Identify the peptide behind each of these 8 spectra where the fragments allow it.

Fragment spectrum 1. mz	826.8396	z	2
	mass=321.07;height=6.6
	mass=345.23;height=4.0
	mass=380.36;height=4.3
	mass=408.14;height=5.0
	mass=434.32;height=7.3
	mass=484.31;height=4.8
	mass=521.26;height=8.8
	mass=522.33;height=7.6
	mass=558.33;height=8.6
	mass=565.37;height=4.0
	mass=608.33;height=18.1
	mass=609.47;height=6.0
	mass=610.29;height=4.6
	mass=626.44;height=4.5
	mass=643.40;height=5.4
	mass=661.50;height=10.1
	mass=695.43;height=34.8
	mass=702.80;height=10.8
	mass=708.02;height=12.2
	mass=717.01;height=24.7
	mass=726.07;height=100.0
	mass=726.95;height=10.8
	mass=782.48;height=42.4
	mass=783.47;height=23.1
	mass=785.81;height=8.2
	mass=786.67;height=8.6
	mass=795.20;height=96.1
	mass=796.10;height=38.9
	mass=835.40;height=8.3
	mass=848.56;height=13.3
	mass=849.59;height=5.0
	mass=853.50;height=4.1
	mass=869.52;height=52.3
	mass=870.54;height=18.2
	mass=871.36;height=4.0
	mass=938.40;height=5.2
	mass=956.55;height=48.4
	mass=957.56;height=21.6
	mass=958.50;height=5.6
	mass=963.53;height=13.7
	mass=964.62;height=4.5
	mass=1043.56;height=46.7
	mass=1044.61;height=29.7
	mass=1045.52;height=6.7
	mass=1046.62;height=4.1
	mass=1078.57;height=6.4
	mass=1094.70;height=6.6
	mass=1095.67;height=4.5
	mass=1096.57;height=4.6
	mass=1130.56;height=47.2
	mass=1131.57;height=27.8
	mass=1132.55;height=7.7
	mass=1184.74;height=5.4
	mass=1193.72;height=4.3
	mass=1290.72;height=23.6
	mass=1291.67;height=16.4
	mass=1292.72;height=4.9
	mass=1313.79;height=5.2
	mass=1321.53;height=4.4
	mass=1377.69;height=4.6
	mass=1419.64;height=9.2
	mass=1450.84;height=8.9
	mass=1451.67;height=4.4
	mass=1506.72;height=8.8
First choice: TTC(+57.02)C(+57.02)SSSSSSSSSLSK
Confidence: 0.99
Explained peaks:
mz,ion
434.32,y4
521.26,y5
608.33,y6
695.43,y7
782.48,y8
869.52,y9
956.55,y10
1043.56,y11
1130.56,y12
1290.72,y13
1450.84,y14
726.07,y14++
610.29,b5
871.36,b8
1419.64,b14
1506.72,b15
717.01,y14-H2O++
345.23,b3-H2O
853.50,b8-H2O
609.47,y6 iso1
783.47,y8 iso1
870.54,y9 iso1
957.56,y10 iso1
1044.61,y11 iso1
1131.57,y12 iso1
1291.67,y13 iso1
1451.67,y14 iso1

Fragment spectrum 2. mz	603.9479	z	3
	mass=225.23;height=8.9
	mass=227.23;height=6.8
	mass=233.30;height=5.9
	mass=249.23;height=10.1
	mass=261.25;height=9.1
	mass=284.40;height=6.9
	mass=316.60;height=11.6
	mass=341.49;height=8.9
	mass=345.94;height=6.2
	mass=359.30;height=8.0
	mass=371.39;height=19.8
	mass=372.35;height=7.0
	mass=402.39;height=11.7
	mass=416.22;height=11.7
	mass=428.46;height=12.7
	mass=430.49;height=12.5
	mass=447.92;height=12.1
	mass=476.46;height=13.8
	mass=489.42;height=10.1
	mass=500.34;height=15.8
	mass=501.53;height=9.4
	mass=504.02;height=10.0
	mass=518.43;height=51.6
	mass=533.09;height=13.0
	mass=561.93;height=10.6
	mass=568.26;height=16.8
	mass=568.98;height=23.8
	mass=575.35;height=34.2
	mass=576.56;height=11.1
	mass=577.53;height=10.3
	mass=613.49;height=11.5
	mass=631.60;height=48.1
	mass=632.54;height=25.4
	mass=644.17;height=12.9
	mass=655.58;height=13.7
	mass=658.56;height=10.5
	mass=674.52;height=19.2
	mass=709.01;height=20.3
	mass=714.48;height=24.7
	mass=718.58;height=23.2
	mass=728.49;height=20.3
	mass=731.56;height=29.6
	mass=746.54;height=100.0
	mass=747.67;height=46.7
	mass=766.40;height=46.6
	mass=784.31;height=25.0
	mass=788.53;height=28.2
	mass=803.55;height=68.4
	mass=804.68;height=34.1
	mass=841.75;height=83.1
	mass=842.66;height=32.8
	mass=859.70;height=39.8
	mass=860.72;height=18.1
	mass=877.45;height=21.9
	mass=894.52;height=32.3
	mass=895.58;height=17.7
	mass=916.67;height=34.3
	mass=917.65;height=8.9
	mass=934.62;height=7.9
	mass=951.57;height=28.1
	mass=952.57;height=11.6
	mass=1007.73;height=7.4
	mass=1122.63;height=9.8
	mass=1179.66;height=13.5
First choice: KDD(+57.02)EENYLDLFSHK
Confidence: 0.25
Other candidates: KDDE(+57.02)ENYLDLFSHK (0.20); KDDEE(+57.02)NYLDLFSHK (0.20)
Explained peaks (first sequence):
mz,ion
284.40,y2
371.39,y3
518.43,y4
631.60,y5
316.60,y5++
746.54,y6
859.70,y7
430.49,y7++
568.98,y9++
784.31,y12++
841.75,y13++
416.22,b3
674.52,b5
788.53,b6
951.57,b7
476.46,b7++
533.09,b8++
1179.66,b9
613.49,y5-H2O
227.23,b2-NH3
934.62,b7-NH3
372.35,y3 iso1
632.54,y5 iso1
747.67,y6 iso1
860.72,y7 iso1
952.57,b7 iso1

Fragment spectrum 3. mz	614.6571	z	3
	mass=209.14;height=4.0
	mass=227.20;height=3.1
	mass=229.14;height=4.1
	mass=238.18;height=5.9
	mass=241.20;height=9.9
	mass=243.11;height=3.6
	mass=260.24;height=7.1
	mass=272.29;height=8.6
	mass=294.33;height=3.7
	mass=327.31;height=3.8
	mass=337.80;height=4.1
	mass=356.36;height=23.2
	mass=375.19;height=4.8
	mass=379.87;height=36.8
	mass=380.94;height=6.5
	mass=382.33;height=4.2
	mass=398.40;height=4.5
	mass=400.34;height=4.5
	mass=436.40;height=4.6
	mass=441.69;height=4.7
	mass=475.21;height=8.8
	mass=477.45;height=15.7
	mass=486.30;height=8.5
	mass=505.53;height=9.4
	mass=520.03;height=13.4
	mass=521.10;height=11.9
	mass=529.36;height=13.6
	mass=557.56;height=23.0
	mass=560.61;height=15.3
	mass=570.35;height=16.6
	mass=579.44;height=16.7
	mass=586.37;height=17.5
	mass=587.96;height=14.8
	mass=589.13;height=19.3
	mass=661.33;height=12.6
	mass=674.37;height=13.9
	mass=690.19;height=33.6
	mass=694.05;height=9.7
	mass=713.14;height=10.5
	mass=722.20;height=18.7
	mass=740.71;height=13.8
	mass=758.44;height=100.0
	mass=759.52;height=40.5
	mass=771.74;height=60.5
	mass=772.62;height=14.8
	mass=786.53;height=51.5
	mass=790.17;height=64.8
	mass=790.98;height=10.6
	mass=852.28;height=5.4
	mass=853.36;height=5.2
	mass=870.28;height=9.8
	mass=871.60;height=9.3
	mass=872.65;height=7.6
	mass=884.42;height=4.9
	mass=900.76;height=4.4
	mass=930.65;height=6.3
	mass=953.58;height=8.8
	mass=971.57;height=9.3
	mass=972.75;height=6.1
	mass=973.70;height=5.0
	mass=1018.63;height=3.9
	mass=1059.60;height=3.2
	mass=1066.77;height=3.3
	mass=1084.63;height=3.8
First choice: D(+57.02)KVELEVTLPGEGKDR
Confidence: 0.30
Other candidates: (+57.02)-DKVELEVTLPGEGKDR (0.30); DK(+57.02)VELEVTLPGEGKDR (0.10)
Explained peaks (first sequence):
mz,ion
475.21,y4
238.18,y4++
661.33,y6
758.44,y7
379.87,y7++
871.60,y8
722.20,y13++
771.74,y14++
557.56,y15+++
529.36,b4
971.57,b8
486.30,b8++
1084.63,b9
272.29,y2-H2O
586.37,y5-H2O
382.33,b3-H2O
953.58,b8-H2O
477.45,b8-H2O++
713.14,b13++ or y13-H2O++
759.52,y7 iso1

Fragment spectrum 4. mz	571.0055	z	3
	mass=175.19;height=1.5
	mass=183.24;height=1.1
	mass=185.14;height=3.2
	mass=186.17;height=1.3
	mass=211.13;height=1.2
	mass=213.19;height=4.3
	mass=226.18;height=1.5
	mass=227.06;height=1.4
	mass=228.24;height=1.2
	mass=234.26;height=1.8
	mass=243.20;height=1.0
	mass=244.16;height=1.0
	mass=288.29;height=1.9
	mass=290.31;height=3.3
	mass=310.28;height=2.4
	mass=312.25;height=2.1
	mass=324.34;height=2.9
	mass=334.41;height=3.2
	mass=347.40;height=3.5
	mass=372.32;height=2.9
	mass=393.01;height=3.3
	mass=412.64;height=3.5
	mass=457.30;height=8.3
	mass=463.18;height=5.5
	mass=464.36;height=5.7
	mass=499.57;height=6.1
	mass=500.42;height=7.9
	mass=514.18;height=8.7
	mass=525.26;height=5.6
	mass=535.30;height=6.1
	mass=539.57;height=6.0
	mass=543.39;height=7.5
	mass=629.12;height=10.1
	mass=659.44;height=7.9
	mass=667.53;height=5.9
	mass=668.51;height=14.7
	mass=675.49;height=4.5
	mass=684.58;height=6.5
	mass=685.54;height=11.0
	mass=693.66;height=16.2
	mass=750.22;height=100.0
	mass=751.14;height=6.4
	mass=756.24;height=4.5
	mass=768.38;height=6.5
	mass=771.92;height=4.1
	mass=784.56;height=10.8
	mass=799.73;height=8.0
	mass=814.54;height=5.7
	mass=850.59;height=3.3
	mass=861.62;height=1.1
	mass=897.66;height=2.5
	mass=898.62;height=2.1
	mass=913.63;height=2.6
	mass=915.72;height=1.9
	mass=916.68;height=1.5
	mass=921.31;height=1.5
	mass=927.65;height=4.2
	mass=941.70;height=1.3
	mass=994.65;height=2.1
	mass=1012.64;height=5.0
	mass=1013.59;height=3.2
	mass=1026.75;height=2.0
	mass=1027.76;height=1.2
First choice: (+57.02)-KKELEEIVQPIISK
Confidence: 0.25
Other candidates: KKELEE(+57.02)IVQPIISK (0.20); KKELE(+57.02)EIVQPIISK (0.05); K(+57.02)KELEEIVQPIISK (0.05)
Explained peaks (first sequence):
mz,ion
347.40,y3
784.56,y7
393.01,y7++
897.66,y8
814.54,b6
927.65,b7
464.36,b7++
514.18,y9++ or b8++
668.51,y6-NH3 or b5-NH3
685.54,y6 or b5

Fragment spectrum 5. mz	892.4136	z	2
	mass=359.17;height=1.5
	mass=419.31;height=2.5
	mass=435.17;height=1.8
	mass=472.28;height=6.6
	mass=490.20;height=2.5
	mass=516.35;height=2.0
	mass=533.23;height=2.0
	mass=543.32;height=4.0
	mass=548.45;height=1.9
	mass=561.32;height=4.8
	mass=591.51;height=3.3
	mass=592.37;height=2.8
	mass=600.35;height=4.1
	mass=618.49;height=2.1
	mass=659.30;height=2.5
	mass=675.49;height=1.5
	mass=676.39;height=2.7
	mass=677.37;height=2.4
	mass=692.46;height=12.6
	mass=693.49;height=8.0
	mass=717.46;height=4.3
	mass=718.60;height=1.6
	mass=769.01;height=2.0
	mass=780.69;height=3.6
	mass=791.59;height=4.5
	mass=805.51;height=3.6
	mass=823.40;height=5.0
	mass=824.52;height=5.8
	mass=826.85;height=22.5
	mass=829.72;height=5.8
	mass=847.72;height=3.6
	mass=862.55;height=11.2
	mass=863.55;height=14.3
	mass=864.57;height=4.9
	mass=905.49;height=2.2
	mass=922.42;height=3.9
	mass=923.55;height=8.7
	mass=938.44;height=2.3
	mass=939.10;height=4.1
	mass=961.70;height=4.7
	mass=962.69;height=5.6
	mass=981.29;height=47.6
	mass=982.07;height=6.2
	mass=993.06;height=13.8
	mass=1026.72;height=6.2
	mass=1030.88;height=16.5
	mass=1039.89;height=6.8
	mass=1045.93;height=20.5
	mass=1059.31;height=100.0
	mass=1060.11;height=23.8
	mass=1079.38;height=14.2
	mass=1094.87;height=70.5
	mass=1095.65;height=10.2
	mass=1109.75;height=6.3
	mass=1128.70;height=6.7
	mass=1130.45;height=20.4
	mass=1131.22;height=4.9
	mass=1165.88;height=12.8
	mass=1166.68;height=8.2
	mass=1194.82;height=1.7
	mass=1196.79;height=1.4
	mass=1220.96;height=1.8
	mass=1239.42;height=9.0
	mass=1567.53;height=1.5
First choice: none found

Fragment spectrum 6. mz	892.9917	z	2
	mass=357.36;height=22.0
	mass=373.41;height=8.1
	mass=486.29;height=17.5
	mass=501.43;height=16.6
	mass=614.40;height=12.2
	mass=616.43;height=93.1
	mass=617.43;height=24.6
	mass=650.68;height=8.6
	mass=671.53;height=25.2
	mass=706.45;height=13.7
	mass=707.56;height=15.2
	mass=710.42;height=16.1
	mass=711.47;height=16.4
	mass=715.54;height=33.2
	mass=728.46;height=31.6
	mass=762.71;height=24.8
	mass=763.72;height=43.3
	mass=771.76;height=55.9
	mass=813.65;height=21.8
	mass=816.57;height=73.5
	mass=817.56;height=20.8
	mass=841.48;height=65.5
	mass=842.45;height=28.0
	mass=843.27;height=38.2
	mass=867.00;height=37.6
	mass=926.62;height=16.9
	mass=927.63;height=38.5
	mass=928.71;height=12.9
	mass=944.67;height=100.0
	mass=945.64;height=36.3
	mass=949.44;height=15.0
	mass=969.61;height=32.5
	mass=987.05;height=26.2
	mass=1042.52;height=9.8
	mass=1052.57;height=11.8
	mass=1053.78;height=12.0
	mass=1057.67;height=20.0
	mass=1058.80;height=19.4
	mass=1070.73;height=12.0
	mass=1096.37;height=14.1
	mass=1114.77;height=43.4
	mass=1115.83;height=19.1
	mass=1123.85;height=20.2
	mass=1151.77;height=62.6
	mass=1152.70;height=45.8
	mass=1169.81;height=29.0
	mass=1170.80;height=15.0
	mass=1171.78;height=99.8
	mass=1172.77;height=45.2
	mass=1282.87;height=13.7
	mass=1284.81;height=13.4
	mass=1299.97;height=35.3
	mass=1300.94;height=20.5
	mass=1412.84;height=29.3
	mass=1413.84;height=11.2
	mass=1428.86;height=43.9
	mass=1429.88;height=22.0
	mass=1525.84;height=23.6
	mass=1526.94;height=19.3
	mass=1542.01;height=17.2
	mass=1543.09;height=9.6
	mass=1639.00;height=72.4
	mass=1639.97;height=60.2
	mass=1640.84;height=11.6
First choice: (+57.02)-SVIEQGGIQTVDQLIK
Confidence: 0.85
Explained peaks:
mz,ion
373.41,y3
501.43,y4
616.43,y5
715.54,y6
816.57,y7
944.67,y8
1057.67,y9
1114.77,y10
1171.78,y11
1299.97,y12
650.68,y12++
1428.86,y13
1542.01,y14
771.76,y14++
357.36,b3
486.29,b4
614.40,b5
671.53,b6
728.46,b7
841.48,b8
969.61,b9
1070.73,b10
1169.81,b11
1284.81,b12
1412.84,b13
1525.84,b14
1639.00,b15
926.62,y8-H2O
927.63,y8-NH3
1282.87,y12-NH3
762.71,y14-H2O++
710.42,b7-H2O
711.47,b7-NH3
1052.57,b10-H2O
617.43,y5 iso1
817.56,y7 iso1
842.45,b8 iso1
928.71,y8-NH3 iso1
945.64,y8 iso1
1115.83,y10 iso1
1170.80,b11 iso1
1172.77,y11 iso1
1300.94,y12 iso1
1413.84,b13 iso1
1429.88,y13 iso1
1526.94,b14 iso1
1543.09,y14 iso1
1639.97,b15 iso1

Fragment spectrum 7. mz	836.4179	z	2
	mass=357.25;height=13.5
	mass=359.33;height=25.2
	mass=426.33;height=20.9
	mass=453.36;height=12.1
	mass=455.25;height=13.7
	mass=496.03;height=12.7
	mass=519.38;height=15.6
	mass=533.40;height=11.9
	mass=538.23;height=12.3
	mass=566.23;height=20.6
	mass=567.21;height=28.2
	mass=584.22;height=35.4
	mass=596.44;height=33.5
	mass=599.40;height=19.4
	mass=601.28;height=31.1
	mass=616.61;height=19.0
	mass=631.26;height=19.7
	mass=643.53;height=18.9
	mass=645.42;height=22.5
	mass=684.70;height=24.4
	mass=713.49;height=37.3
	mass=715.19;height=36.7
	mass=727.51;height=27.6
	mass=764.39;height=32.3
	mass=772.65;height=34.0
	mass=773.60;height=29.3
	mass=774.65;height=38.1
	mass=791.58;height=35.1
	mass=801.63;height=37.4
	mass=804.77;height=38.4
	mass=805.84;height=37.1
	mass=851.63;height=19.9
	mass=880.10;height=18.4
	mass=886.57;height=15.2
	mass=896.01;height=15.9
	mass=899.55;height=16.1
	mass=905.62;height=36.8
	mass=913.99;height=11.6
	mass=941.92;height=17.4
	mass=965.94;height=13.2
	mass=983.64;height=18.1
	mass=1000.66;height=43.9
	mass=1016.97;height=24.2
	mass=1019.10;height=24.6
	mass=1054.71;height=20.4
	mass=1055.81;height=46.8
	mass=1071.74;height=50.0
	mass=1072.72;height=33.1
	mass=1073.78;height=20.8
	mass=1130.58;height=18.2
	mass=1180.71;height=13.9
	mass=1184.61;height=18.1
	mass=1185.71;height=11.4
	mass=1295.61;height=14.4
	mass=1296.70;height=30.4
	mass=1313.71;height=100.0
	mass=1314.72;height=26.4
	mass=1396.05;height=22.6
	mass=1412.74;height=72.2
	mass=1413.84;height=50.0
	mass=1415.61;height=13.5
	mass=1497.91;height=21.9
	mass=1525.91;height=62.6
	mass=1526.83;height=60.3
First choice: QS(+27.99)NNEANLREEVLK
Confidence: 0.50
Other candidates: (+27.99)-QSNNEANLREEVLK (0.40)
Explained peaks (first sequence):
mz,ion
359.33,y3
773.60,y6
886.57,y7
1000.66,y8
1071.74,y9
715.19,y12++
772.65,y13++
601.28,b5
899.55,b8
1184.61,b10
1313.71,b11
1412.74,b12
1525.91,b13
599.40,y5-H2O
983.64,y8-NH3
1054.71,y9-NH3
455.25,b4-NH3
1295.61,b11-H2O
1296.70,b11-NH3
1072.72,y9 iso1
1185.71,b10 iso1
1314.72,b11 iso1
1413.84,b12 iso1
1526.83,b13 iso1

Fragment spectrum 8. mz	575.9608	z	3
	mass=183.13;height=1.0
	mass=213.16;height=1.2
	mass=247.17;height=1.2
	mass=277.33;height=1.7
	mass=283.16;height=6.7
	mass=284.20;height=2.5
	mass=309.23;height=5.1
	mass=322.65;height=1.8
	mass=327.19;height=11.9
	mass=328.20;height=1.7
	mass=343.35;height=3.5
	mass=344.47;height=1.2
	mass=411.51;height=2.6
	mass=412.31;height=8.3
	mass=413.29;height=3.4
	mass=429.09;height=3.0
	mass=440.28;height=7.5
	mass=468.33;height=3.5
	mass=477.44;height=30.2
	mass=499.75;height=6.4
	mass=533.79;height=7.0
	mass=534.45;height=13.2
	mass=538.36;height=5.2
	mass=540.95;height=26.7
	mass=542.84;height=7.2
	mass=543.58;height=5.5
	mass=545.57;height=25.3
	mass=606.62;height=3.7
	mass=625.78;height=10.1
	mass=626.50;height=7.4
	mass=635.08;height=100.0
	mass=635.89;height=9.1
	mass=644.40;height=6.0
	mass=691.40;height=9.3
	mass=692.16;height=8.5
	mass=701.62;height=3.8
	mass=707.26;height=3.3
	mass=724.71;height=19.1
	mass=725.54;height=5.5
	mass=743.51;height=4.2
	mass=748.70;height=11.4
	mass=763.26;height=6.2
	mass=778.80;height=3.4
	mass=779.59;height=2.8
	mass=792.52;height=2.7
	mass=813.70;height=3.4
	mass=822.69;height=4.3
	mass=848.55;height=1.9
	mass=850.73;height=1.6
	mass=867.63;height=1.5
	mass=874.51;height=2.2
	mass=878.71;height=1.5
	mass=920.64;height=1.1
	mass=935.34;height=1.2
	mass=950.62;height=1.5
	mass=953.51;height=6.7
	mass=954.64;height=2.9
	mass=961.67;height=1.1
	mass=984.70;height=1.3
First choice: ETNLDSLPLVDTH(+57.02)SK
Confidence: 0.35
Other candidates: ETNLDSLPLVD(+57.02)THSK (0.35)
Explained peaks (first sequence):
mz,ion
644.40,y5
743.51,y6
953.51,y8
477.44,y8++
533.79,y9++
635.08,y11++
691.40,y12++
748.70,y13++
625.78,y11-H2O++
327.19,b3-H2O
440.28,b4-H2O
954.64,y8 iso1

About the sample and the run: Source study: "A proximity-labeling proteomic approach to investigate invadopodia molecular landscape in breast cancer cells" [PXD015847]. Biological source: Homo sapiens. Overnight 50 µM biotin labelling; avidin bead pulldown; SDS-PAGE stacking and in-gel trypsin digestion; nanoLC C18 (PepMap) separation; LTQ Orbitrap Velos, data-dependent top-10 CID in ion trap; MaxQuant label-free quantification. Digestion of the proteins employed trypsin. Acquisition was done on LTQ Orbitrap Velos. The fragment scans are low resolution (about ±0.5 m/z).